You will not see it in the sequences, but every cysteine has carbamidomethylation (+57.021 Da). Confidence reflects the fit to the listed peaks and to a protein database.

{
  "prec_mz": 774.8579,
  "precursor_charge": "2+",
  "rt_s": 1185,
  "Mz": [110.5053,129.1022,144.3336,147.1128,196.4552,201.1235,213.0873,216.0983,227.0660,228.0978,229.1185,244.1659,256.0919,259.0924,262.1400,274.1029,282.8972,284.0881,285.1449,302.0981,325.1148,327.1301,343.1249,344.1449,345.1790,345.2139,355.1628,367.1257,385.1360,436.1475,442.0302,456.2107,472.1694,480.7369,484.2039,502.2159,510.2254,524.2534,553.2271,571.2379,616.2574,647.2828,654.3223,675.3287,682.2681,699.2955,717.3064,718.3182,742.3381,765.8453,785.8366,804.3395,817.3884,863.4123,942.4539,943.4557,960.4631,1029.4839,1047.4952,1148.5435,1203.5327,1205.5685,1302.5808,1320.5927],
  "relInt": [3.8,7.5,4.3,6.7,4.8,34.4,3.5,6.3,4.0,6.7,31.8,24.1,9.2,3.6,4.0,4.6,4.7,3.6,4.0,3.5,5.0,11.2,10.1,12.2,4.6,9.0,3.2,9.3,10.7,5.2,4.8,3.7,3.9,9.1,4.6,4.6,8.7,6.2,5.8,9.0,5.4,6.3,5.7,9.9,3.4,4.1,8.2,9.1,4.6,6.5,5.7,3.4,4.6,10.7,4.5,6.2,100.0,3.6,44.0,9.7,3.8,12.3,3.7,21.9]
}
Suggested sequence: VEDGTSPSTSNETPK [almost certain]
Modified residues: none | Protein's organism: Sparus aurata
Peak assignments:
  960.46 y(9)
  1047.50 y(10)
  201.12 a(2)
  229.12 b(2)
  244.17 y(2)
  1320.59 y(13)
  1205.57 y(12)
  344.14 b(3)
  863.41 y(8)
  675.33 y(6)
  1148.54 y(11)
  256.09 internal DGT-H2O
  480.74 y(9)^2
  571.24 b(6)-H2O
  345.21 y(3)
  129.10 y(1)-H2O
  147.11 y(1)
  765.85 parent-H2O^2
  524.25 y(10)^2
  616.26 internal PSTSNE
  274.10 internal DGT
  502.22 b(5)
  484.20 b(5)-H2O
  942.45 y(9)-H2O
  1302.58 y(13)-H2O
  284.09 internal EDG-H2O
  1029.48 y(10)-H2O
  302.10 internal EDG
Probably mixed in: GGTEEEQVAHTM(+15.99)DK/2 at m/z 774.34, with b(3) 216.10, y(2) 262.14, y(4) 510.23, y(5) 647.28, y(6) 718.32, y(7) 817.39, y(10) 1203.53

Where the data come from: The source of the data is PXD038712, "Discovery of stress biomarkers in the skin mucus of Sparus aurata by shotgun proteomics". The sample material stems from Sparus aurata. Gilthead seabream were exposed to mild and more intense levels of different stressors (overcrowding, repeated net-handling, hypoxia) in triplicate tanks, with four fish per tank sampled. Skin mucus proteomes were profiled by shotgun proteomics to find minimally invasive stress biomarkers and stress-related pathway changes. Sample details: material: skin mucus; treatment: hypoxia. Protein cleavage by trypsin. The data come from Q Exactive.